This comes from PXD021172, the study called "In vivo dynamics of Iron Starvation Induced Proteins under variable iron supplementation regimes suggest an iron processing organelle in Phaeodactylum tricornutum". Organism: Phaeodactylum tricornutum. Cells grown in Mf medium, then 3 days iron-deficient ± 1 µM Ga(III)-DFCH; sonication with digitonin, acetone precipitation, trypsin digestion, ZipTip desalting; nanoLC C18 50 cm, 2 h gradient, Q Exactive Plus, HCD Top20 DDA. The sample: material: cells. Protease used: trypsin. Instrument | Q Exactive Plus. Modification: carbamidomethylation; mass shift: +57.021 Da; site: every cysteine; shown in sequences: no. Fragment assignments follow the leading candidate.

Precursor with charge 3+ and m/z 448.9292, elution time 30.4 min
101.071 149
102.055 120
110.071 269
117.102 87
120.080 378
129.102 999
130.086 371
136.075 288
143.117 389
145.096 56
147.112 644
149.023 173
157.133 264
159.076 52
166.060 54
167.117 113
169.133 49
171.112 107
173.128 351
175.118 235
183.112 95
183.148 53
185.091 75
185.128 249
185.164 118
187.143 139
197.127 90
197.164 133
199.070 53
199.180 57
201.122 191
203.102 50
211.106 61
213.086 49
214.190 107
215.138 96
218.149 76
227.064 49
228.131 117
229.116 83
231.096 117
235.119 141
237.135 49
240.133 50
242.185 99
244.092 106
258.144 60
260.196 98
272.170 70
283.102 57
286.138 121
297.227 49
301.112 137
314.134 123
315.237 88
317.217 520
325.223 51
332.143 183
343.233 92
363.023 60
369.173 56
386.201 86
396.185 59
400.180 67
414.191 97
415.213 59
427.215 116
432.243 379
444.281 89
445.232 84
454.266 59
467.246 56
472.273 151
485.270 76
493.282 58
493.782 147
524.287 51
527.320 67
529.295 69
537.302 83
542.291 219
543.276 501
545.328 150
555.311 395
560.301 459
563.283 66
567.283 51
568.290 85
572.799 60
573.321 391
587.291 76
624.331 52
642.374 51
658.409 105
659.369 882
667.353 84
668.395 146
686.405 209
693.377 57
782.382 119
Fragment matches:
- 101.071: imm. Q
- 102.055: imm. E
- 129.102: y1-H2O
- 130.086: y1-NH3
- 147.112: y1
- 214.190: a2
- 242.185: b2
- 260.196: y2
- 286.138: internal-DGL
- 301.112: internal-QDG
- 314.134: internal-TET-H2O
- 315.237: a3
- 317.217: y3
- 325.223: b3-H2O
- 332.143: internal-TET
- 343.233: b3
- 400.180: internal-VQDG
- 415.213: y4-NH3
- 432.243: y4
- 444.281: a4
- 454.266: b4-H2O
- 472.273: b4
- 542.291: y5-H2O
- 543.276: y5-NH3
- 545.328: a5
- 555.311: b5-H2O
- 560.301: y5
- 573.321: b5
- 658.409: a6
- 659.369: y6
- 668.395: b6-H2O
- 686.405: b6
Candidates, best first: {"KITETIVQDGLK": "99%"}
Chemical formula: C59H105N15O20; Calculated monoisotopic mass: 1343.7660 Da; Intensity explained: 53%; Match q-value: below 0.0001; Neutral mass: 1343.766 Da; Residues whose order the peaks leave open: K1-I2